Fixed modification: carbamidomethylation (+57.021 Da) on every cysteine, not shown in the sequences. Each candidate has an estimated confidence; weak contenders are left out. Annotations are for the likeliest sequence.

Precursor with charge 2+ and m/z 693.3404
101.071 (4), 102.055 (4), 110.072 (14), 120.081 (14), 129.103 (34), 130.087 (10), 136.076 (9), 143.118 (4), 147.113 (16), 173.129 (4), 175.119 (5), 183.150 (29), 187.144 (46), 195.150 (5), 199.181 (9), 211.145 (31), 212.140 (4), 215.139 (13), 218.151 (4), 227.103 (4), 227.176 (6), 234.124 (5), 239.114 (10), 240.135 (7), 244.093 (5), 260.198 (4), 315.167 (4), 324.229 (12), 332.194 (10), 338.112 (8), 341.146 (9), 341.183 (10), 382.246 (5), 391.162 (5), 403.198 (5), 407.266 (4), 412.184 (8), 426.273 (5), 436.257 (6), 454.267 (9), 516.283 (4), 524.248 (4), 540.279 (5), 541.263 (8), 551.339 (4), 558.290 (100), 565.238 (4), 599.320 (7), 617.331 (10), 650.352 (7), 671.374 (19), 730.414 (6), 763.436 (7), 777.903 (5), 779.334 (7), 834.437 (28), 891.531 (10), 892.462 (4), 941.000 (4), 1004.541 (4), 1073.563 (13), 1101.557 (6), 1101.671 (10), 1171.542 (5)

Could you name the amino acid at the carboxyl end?
Lysine, written K.

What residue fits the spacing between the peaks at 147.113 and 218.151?
Taking the difference yields 71.038, in agreement with alanine (A), residue mass 71.037.

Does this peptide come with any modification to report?
Reportable modification: yes; phosphorylation on S3.

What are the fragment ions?
147.113 is y1 | 218.151 is y2 | 332.194 is y3 | 558.290 is y5 | 671.374 is y6 | 834.437 is y7 | 1004.541 is y9 | 1171.542 is y10 | 215.139 is b2 | 129.103 is y1-18 | 130.087 is y1-17 | 315.167 is y3-17 | 540.279 is y5-18 | 541.263 is y5-17 | 1073.563 is y10-98 | 341.183 is b4-98 | 454.267 is b5-98 | 617.331 is b6-98 | 730.414 is b7-98 | 187.144 is a2 | 183.150 is int(IP-28) | 211.145 is int(IP) | 227.103 is int(PE) | 244.093 is int(EN) | 338.112 is int(IS(+79.97)G) | 341.146 is int(PEN) | 412.184 is int(PENA) | 102.055 is immonium E | 136.076 is immonium Y

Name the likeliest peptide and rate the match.
1) TIS(+79.97)GLYIPENAK (99%)

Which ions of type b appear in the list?
b2.

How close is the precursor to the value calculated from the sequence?
The calculated m/z comes out at 693.3393, for an error of +1.7 ppm.

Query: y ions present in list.
y1, y2, y3, y5, y6, y7, y9 and y10.